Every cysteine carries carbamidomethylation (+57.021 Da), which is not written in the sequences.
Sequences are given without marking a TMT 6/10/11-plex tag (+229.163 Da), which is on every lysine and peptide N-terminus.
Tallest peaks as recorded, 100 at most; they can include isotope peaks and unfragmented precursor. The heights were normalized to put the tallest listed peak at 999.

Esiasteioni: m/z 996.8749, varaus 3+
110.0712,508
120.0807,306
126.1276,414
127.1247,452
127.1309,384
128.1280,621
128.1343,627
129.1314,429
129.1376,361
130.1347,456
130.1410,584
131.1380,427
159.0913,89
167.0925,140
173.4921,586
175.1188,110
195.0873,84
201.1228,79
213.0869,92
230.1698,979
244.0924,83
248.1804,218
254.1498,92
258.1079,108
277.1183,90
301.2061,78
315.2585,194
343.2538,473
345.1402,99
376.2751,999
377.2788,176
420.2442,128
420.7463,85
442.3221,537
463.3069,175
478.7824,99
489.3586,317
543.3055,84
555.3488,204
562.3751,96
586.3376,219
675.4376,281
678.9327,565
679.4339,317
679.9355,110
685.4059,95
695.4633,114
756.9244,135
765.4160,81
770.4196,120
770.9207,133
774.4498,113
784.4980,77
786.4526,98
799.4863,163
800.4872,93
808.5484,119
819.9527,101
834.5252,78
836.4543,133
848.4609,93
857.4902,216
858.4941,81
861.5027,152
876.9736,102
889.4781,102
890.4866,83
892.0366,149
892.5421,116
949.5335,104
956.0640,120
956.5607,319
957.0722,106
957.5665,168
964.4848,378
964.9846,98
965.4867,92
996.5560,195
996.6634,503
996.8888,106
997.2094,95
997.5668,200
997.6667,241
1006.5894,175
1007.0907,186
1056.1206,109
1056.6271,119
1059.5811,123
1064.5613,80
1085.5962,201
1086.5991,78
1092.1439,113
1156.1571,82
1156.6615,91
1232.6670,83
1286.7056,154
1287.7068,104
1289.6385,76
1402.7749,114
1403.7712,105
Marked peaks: 110.0712 immonium H | 120.0807 immonium F | 126.1276 reporter ion | 127.1247 reporter ion | 127.1309 reporter ion | 128.1280 reporter ion | 128.1343 reporter ion | 129.1314 reporter ion | 129.1376 reporter ion | 130.1347 reporter ion | 130.1410 reporter ion | 131.1380 reporter ion | 230.1698 tag ion | 244.0924 int GAD | 315.2585 a1 | 343.2538 b1 | 376.2751 y1 | 377.2788 y1+i | 463.3069 y2 | 562.3751 y3 | 586.3376 b4 | 685.4059 b5 | 770.4196 b13²⁺ | 770.9207 b13²⁺+i | 774.4498 y5-CH4SO | 786.4526 b6 | 819.9527 b14²⁺ | 848.4609 b15²⁺ | 857.4902 b7 | 858.4941 b7+i | 876.9736 b16²⁺ | 889.4781 y6-CH4SO | 890.4866 y6-CH4SO+i | 956.5607 b8 | 957.5665 b8+i | 1059.5811 y8-CH4SO | 1085.5962 b9 | 1086.5991 b9+i | 1232.6670 b10 | 1286.7056 y11-CH4SO | 1287.7068 y11-CH4SO+i | 1402.7749 b12 | 1403.7712 b12+i
Match: LGADVTAVEFLGHVGGIGIDM[Oxidation]EVSK (near certain, 99%)
Elemental formula: C127[13C]8H220N30[15N]2O41S
Calculated monoisotopic mass: 2987.6044 Da
Precursor error: -0.5 ppm
Explained intensity: 56%
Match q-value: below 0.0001
Observed mass: 2987.603 Da

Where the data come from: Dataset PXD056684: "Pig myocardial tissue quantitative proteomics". The sample is from Sus scrofa domesticus. The sample: strain: Large White; material: myocardial tissue. Proteolysis was carried out with trypsin. The measurements used Orbitrap Fusion as the mass spectrometer and HCD for fragmentation.